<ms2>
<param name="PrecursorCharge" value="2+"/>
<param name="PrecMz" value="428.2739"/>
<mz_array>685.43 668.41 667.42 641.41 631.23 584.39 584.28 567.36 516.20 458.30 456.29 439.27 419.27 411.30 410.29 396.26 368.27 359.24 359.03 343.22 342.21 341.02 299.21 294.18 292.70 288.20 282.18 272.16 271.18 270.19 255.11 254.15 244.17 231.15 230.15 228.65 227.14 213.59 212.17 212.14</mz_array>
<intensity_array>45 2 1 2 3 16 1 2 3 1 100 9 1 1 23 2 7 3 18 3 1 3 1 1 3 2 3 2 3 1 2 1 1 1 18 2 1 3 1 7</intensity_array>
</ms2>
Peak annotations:
m/z 288.20: y2 +IR
m/z 359.24: y3 +A
m/z 456.29: y4 +P
m/z 228.65: y4^2+
m/z 584.39: y5 +K
m/z 292.70: y5^2+
m/z 685.43: y6 +T
m/z 343.22: y6^2+
m/z 272.16: b3 +GIT
m/z 270.19: y2-H2O
m/z 271.18: y2-NH3
m/z 342.21: y3-NH3
m/z 439.27: y4-NH3
m/z 567.36: y5-NH3
m/z 667.42: y6-H2O
m/z 668.41: y6-NH3
m/z 254.15: b3-H2O
m/z 244.17: a3
m/z 419.27: precursor-H2O^2+
m/z 212.14: internal TK-H2O
m/z 230.15: internal TK
m/z 282.18: internal PAI
Sequences that fit:
#1 GITKPAIR | high, 99%
PTMs: none | Calculated mass: 854.5338 Da | Precursor mass error: -0.6 ppm | Backbone bonds with an ion: 5 of 7 | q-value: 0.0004 | Protein match: Histone H4 (H4c2, P62804) | Measured neutral mass: 854.533 Da | Specificity: one end was not made by the enzyme

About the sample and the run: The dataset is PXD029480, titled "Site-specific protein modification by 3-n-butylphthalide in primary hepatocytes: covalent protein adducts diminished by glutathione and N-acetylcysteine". Sample source (organism): Rattus norvegicus. The protease used was trypsin. Data were collected on Q Exactive HF-X.